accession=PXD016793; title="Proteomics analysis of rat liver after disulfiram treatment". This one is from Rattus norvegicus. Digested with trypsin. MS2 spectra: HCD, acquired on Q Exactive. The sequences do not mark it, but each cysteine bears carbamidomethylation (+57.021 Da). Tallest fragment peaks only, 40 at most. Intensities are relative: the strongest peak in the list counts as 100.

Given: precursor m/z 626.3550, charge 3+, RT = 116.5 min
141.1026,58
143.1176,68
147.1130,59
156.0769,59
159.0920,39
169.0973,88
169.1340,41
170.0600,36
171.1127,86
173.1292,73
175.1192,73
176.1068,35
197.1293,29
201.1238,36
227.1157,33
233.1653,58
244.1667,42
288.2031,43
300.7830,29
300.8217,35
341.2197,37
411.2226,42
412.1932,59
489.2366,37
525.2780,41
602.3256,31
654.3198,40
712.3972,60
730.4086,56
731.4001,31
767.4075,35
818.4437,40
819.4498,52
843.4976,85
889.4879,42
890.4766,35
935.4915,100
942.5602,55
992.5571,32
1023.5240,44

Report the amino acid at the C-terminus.
Histidine, i.e. H.

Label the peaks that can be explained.
156.0769 (y1); 227.1157 (y2); 412.1932 (y4); 525.2780 (y5); 654.3198 (y6); 767.4075 (y7); 935.4915 (y9); 731.4001 (y14²⁺); 818.4437 (y16²⁺); 730.4086 (b7); 843.4976 (b8); 942.5602 (b9); 712.3972 (b7-H2O); 411.2226 (internal-PALE)

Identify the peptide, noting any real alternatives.
KISSVQSIVPALEIANAH - near certain

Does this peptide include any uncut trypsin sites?
Number missed: 1, directly after K1.

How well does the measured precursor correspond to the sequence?
The calculated m/z is 626.3545, so the error is +0.7 ppm.

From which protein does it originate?
60 kDa heat shock protein, mitochondrial (Hspd1, P63039), residues 250 to 267; it is shared, with other genes numbering 1.